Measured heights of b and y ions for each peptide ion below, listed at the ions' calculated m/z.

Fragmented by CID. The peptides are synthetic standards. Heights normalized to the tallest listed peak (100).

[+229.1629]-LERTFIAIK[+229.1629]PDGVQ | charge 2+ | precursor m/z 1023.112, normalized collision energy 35
515.246 2 y5
765.992 19 b9²⁺
787.467 3 y12²⁺
872.504 100 y6
876.514 1 b5
900.543 6 b12²⁺
950.077 15 b13²⁺
985.588 1 y7
989.598 3 b6
1056.625 2 y8
1060.635 2 b7
1173.719 6 b8
1530.977 4 b9

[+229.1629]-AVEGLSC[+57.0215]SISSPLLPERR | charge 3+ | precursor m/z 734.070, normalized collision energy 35
230.635 18 y3²⁺
279.161 11 y4²⁺
301.207 16 b1
331.220 38 y2
335.703 7 y5²⁺
400.276 22 b2
440.772 24 y7²⁺
484.288 15 y8²⁺
527.804 15 y9²⁺
529.318 35 b3
557.315 27 y4
584.346 13 y10²⁺
586.340 42 b4
627.862 24 y11²⁺
670.399 18 y5
699.424 100 b5
751.393 15 y13²⁺
783.484 2 y6
786.456 31 b6
807.935 4 y14²⁺
836.446 73 y15²⁺
880.536 24 y7
900.967 31 y16²⁺
946.487 18 b7
950.501 60 y17²⁺
967.568 9 y8
1013.546 56 b17²⁺
1033.519 24 b8
1054.600 13 y9
1146.603 18 b9
1233.635 11 b10
1254.716 2 y11
1320.667 16 b11
1530.803 5 b13
1643.888 11 b14
1869.983 9 b16

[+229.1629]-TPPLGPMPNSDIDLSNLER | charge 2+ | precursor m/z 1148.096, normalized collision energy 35
331.218 1 b1
618.321 1 y5
638.407 3 b4
695.429 2 b5
731.405 19 y6
846.432 1 y7
923.522 3 b7
934.465 3 y17²⁺
959.516 11 y8
982.991 100 y18²⁺
1161.575 1 y10
1336.677 6 b11
1372.670 7 y12
1564.788 6 b13
1600.764 4 y14
1657.785 6 y15
1770.869 1 y16
1867.922 1 y17
1964.975 7 y18

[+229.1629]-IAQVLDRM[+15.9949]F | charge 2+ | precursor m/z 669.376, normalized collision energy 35
343.254 33 b1
469.223 50 y3
513.319 50 b7²⁺
542.350 17 b3
586.837 100 b8²⁺
641.418 67 b4
869.529 83 b6
995.498 33 y8

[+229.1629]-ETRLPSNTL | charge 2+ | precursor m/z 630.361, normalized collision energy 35
233.150 5 y2
359.213 39 b1
365.226 8 b4²⁺
400.735 8 y7²⁺
413.753 5 b5²⁺
434.225 8 y4
457.269 13 b6²⁺
460.260 8 b2
514.290 74 b7²⁺
531.277 50 y5
564.814 66 b8²⁺
616.362 100 b3
644.361 13 y6
729.446 26 b4
800.462 8 y7
901.510 66 y8
913.530 5 b6
1027.573 8 b7

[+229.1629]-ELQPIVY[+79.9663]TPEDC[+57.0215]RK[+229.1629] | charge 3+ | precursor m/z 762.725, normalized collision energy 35
266.692 2 y2²⁺
346.707 100 y3²⁺
359.213 23 b1
376.276 27 y1
404.221 18 y4²⁺
468.742 2 y5²⁺
472.297 22 b2
517.269 34 y6²⁺
532.377 2 y2
567.792 15 y7²⁺
600.355 78 b3
689.307 17 y8²⁺
692.407 19 y3
697.408 5 b4
738.841 13 y9²⁺
795.383 20 y10²⁺
807.434 5 y4
810.492 20 b5
843.910 77 y11²⁺
907.939 3 y12²⁺
909.561 15 b6
936.477 2 y5
955.950 6 b13²⁺
964.481 16 y13²⁺
1033.530 14 y6
1134.578 5 y7
1152.590 7 b7
1253.638 6 b8
1350.691 2 b9
1377.607 3 y8
1476.676 1 y9
1479.733 4 b10

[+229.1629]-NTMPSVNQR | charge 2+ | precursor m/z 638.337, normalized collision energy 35
303.178 3 y2
344.213 24 b1
417.220 16 y3
445.261 36 b2
516.289 4 y4
576.301 86 b3
603.321 5 y5
673.354 2 b4
700.374 100 y6
760.386 19 b5
831.414 42 y7
859.455 32 b6
932.462 38 y8
973.497 20 b7
1101.556 20 b8

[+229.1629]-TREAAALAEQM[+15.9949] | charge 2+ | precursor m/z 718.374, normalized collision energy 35
294.112 1 y2
471.782 4 b7²⁺
487.319 1 b2
494.192 3 y4
507.301 6 b8²⁺
571.822 15 b9²⁺
607.276 3 y5
616.362 4 b3
635.851 42 b10²⁺
678.313 15 y6
687.399 100 b4
758.436 3 b5
829.473 6 b6
942.557 11 b7
1013.594 8 b8
1142.637 11 b9
1270.695 3 b10

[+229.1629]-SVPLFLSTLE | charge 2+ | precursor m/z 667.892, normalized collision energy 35
261.145 20 y2
416.271 40 b2
449.224 40 y4
562.308 20 y5
626.407 20 b4
709.377 20 y6
773.476 40 b5
886.560 100 b6
919.513 40 y8
973.592 20 b7
1074.640 60 b8

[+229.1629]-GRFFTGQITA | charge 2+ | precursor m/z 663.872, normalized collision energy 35
191.103 2 y2
287.192 2 b1
304.187 2 y3
419.742 2 b5²⁺
443.293 2 b2
448.253 6 b6²⁺
512.282 100 b7²⁺
568.824 85 b8²⁺
590.314 2 y6
619.348 91 b9²⁺
737.383 4 y7
838.477 2 b5
895.499 4 b6
1023.557 24 b7
1136.641 12 b8

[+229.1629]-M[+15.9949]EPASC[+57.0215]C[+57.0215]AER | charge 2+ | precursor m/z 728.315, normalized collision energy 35
304.162 2 y2
375.199 2 y3
377.206 7 b1
506.248 30 b2
535.229 7 y4
603.301 2 b3
674.338 32 b4
695.260 53 y5
761.370 4 b5
782.292 5 y6
853.329 2 y7
921.401 5 b6
950.382 100 y8
1079.424 18 y9
1081.431 4 b7
1152.469 3 b8
1281.511 14 b9

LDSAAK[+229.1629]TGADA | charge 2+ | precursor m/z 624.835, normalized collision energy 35
205.082 4 y2
229.118 2 b2
276.119 3 y3
316.150 6 b3
333.140 4 y4
387.187 4 b4
396.227 3 y6²⁺
408.245 7 b6²⁺
431.745 4 y7²⁺
434.188 35 y5
458.225 15 b5
458.769 8 b7²⁺
467.264 8 y8²⁺
487.279 14 b8²⁺
510.780 32 y9²⁺
522.798 67 b9²⁺
568.293 9 y10²⁺
580.311 100 b10²⁺
791.446 28 y6
815.482 56 b6
862.483 19 y7
916.530 21 b7
933.520 4 y8
973.552 6 b8
1020.552 3 y9
1044.589 4 b9

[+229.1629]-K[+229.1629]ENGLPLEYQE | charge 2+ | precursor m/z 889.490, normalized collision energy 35
276.119 1 y2
439.182 3 y3
500.813 20 b5²⁺
549.340 9 b6²⁺
568.225 1 y4
587.428 7 b1
605.882 19 b7²⁺
670.403 100 b8²⁺
716.471 9 b2
751.935 58 b9²⁺
778.362 42 y6
815.964 85 b10²⁺
830.514 9 b3
1000.619 95 b5
1062.510 1 y9
1097.672 1 b6
1210.756 10 b7
1339.799 15 b8
1502.862 9 b9